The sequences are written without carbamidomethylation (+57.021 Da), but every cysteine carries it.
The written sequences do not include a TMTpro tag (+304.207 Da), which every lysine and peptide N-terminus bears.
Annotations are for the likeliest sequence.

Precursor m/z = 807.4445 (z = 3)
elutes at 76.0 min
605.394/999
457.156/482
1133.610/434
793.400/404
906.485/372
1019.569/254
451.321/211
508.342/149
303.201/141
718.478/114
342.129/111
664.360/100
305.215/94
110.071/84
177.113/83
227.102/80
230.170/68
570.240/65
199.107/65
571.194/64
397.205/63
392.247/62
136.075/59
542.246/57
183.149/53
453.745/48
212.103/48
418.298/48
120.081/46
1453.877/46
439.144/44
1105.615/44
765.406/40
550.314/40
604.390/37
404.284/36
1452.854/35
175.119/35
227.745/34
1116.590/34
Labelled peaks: y1 451.321, y2 508.342, y3 605.394, y3(2+) 303.201, y4 718.478, b1 392.247, b3 550.314, b4 664.360, b5 793.400, b6 906.485, b7 1019.569, b8 1133.610, b8-17 1116.590, a5 765.406, a8 1105.615, internal PE-28 199.107, internal NP 212.103, internal PE 227.102, internal PED 342.129, internal PEDD 457.156, internal PEDDL 570.240, tag ion 305.215
Possible sequences:
  STGNELLNPEDDLLPGK (confidence 99%)
Precursor error: +1.0 ppm | Bonds covered: 11 of 16 | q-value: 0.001 | Source protein: Gephyrin (GPHN, Q9NQX3) | Location: 505-521 | Protein's organism: Homo sapiens | Observed mass: 2419.312 Da | Cleavage: one end was not made by the enzyme | Order not fixed by the main ion series: T2-G3, P9-L13

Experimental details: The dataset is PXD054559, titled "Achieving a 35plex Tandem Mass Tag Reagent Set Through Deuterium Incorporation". Source organism: Homo sapiens. The sample: material: cells. Proteins were cut into peptides with trypsin. The method of fragmentation was HCD.